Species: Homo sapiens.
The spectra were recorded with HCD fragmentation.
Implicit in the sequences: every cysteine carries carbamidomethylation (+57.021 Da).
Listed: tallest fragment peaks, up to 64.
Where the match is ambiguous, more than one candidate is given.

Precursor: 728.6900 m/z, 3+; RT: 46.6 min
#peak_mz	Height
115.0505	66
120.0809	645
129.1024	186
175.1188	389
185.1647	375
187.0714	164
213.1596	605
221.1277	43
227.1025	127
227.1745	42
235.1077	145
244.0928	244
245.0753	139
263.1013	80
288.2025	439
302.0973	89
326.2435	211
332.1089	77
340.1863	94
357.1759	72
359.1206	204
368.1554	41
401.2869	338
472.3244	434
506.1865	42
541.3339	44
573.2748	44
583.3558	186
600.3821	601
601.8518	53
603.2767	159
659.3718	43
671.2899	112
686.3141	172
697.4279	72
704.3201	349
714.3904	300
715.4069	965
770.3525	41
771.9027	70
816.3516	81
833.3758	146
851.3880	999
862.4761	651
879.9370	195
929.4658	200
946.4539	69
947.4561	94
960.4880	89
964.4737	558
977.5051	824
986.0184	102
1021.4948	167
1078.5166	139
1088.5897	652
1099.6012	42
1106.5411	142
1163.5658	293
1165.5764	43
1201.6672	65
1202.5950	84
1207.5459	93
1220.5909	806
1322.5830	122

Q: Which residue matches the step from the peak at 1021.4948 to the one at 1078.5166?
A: The interval measures 57.0218 and matches glycine (G), residue mass 57.0215.

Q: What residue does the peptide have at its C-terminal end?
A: R (arginine).

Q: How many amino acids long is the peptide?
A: Residue count: 20.

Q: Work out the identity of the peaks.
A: 175.1188 y1+ +R, 288.2025 y2+ +L, 401.2869 y3+ +L, 472.3244 y4+ +A, 600.3821 y5+ +Q, 715.4069 y6+ +D, 862.4761 y7+ +F, 977.5051 y8+ +D, 1106.5411 y9+ +E, 1163.5658 y10+ +G, 1220.5909 y11+ +G, 603.2767 b6+, 704.3201 b7+ +T, 851.3880 b8+ +F, 964.4737 b9+ +L, 1021.4948 b10+ +G, 1078.5166 b11+ +G, 1322.5830 b13+ +ED, 583.3558 y5-NH3+, 686.3141 b7-H2O+, 833.3758 b8-H2O+, 946.4539 b9-H2O+, 115.0505 internal GG, 187.0714 internal GE, 227.1745 internal LL, 235.1077 internal DF-CO, 244.0928 internal DQ, 245.0753 internal ED, 263.1013 internal DF, 302.0973 internal GED, 357.1759 internal LGGE, 359.1206 internal GGED, 506.1865 internal DFDQ, 120.0809 immonium F

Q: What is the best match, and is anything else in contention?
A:
* KSTNGDTFLGGEDFDQALLR (secure)

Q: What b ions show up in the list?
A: b6, b7, b8, b9, b10, b11 and b13.

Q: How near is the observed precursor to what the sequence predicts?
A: Using the theoretical m/z of 728.6904, one obtains an error of -0.6 ppm.